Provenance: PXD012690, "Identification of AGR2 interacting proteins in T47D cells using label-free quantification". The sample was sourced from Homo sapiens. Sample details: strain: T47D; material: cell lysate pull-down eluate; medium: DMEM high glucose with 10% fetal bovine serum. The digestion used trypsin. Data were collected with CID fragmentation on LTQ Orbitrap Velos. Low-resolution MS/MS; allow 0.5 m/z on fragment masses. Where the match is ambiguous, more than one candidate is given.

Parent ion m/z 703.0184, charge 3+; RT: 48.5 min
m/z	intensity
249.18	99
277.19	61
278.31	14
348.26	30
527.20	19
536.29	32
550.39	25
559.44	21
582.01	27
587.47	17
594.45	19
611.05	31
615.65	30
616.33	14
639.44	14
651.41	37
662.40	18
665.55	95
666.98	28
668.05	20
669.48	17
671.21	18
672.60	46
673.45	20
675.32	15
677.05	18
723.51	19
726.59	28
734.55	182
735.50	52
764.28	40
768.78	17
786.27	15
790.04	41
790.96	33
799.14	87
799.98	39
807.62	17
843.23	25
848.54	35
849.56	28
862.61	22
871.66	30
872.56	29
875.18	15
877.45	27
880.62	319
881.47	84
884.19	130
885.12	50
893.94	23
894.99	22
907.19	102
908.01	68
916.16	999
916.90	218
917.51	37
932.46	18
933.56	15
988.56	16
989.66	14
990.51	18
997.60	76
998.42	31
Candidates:
#1 LYAYEPADTALLLDNM(+15.99)KK, carrying a sodium ion in place of a proton (+21.982 Da) at an undetermined site, good, 90%
Source protein: Anterior gradient protein 2 homolog (AGR2, O95994)
Residues: 149-166
Taxon: Homo sapiens
Precursor neutral mass: 2106.033 Da
Fragment assignments:
249.18	99	a2
277.19	61	b2
278.31	14	n/a
348.26	30	b3
527.20	19	n/a
536.29	32	y4
550.39	25	n/a
559.44	21	b10(2+)
582.01	27	y10(2+)
587.47	17	n/a
594.45	19	n/a
611.05	31	n/a
615.65	30	n/a
616.33	14	n/a
639.44	14	n/a
651.41	37	y5
662.40	18	n/a
665.55	95	y17(3+)
666.98	28	n/a
668.05	20	n/a
669.48	17	n/a
671.21	18	n/a
672.60	46	n/a
673.45	20	n/a
675.32	15	n/a
677.05	18	n/a
723.51	19	n/a
726.59	28	n/a
734.55	182	n/a
735.50	52	n/a
764.28	40	y6
768.78	17	n/a
786.27	15	n/a
790.04	41	n/a
790.96	33	n/a
799.14	87	y14(2+)
799.98	39	n/a
807.62	17	n/a
843.23	25	n/a
848.54	35	n/a
849.56	28	n/a
862.61	22	n/a
871.66	30	n/a
872.56	29	n/a
875.18	15	n/a
877.45	27	y7
880.62	319	y15(2+)
881.47	84	n/a
884.19	130	n/a
885.12	50	n/a
893.94	23	n/a
894.99	22	n/a
907.19	102	y16-18(2+)
908.01	68	n/a
916.16	999	y16(2+)
916.90	218	b16(2+)
917.51	37	n/a
932.46	18	n/a
933.56	15	n/a
988.56	16	n/a
989.66	14	n/a
990.51	18	n/a
997.60	76	y17(2+)
998.42	31	n/a